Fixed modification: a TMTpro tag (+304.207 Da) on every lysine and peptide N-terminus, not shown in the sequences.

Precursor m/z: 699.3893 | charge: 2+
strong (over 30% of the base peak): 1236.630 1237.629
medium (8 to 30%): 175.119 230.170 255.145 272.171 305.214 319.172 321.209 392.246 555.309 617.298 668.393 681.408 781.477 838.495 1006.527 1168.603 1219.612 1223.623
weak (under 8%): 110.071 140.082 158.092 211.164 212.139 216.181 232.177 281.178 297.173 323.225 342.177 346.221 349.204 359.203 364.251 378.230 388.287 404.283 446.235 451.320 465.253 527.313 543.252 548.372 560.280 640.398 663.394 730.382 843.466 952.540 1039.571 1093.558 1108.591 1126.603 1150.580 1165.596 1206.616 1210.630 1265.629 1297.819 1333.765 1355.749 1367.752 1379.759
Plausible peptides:
- SYLLGNSSPR, 0.99
Mods: only the fixed ones
Chemical formula: C55[13C]7H101N15[15N]2O19
Calculated monoisotopic mass: 1396.7635 Da
Explained intensity: 40%
Cleavages seen: 9 of 9
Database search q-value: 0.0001
Neutral mass: 1396.764 Da
Residues the ladder does not order: none
Labelled peaks: y1-NH3 = 158.092, y1 = 175.119, y2-NH3 = 255.145, y2 = 272.171, cleaved tag = 305.214, y3-NH3 = 342.177, y3 = 359.203, a1 = 364.251, b1 = 392.246, y4 = 446.235, a2 = 527.313, y5-NH3 = 543.252, b2 = 555.309, y5 = 560.280, y6 = 617.298, a3 = 640.398, b3 = 668.393, y7 = 730.382, b4 = 781.477, b5 = 838.495, y8 = 843.466, b6 = 952.540, y9 = 1006.527, b7 = 1039.571, b8-H2O = 1108.591, b8 = 1126.603

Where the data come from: Species: Mus musculus. Digest: trypsin. Instrument for these spectra: Orbitrap Fusion Lumos.